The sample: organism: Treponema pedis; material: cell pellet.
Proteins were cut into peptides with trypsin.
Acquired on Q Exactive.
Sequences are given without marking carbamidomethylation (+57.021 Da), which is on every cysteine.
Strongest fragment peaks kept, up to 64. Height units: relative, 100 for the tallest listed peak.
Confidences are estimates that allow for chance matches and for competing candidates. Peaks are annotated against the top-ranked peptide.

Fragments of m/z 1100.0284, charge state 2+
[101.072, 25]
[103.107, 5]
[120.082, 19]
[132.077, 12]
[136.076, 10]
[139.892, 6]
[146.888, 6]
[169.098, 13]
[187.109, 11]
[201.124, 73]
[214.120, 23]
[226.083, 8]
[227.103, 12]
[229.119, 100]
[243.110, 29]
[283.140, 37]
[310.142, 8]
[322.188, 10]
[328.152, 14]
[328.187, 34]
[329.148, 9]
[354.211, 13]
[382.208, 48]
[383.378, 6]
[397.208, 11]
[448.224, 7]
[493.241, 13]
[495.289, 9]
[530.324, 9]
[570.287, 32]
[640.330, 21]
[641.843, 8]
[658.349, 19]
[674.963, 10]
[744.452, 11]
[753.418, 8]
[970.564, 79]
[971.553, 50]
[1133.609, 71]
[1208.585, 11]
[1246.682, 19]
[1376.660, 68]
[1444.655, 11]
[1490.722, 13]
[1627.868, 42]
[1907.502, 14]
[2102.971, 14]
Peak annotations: 322.188: y2 +FR, 1208.585: y10, 1490.722: y13 +NPA, 328.187: b3 +DVL, 397.208: b4-H2O, 187.109: a2, 101.072: Imm-Q, 120.082: Imm-F
ID: DVLSFM[Oxidation]NPASQNSLVEEFR
Confidence: very likely
Calculated mass: 2198.0314 Da
Intensity explained: 12%
Cleavages seen: 4 of 18
From protein: Chemotaxis protein CheW (cheW-1, S6A3I6)
Precursor neutral mass: 2198.042 Da